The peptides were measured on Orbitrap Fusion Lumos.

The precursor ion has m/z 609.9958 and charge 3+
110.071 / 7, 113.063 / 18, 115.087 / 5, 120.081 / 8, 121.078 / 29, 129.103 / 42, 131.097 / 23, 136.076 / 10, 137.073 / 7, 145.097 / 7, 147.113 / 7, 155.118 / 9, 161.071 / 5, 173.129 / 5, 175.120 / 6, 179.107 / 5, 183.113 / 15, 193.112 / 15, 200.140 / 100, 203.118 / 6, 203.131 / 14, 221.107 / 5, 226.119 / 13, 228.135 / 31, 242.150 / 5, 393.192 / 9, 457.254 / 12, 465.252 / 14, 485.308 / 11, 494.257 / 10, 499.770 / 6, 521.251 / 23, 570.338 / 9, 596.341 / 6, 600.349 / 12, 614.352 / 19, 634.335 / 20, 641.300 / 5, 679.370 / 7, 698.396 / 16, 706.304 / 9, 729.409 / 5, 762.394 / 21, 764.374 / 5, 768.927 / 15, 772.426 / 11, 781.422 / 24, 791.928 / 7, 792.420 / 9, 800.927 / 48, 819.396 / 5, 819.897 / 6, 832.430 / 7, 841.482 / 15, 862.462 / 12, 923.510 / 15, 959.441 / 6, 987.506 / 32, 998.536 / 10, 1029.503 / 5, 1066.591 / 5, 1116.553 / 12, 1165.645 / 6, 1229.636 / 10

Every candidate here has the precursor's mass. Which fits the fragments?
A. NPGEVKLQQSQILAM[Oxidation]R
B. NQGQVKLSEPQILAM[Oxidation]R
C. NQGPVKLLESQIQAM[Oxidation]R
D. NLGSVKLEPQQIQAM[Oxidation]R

(D)
The b and y ion matches total 2 for A, 2 for B, 6 for C and 14 for D.

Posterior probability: 0.99
Annotated peaks:
175.120	y1
200.140	a2
226.119	internal-PQ
228.135	b2
242.150	internal-QI
393.192	y3
457.254	y4-CH4SO
494.257	y8++
521.251	y4
570.338	y5-CH4SO
634.335	y5
679.370	y11++
698.396	y6-CH4SO
762.394	y6
768.927	y14-CH4SO++
791.928	y14-H2O++
792.420	y14-NH3++
800.927	y14++
841.482	b8
923.510	y8-CH4SO
987.506	y8
1066.591	b10
1116.553	y9
1165.645	y10-CH4SO
1229.636	y10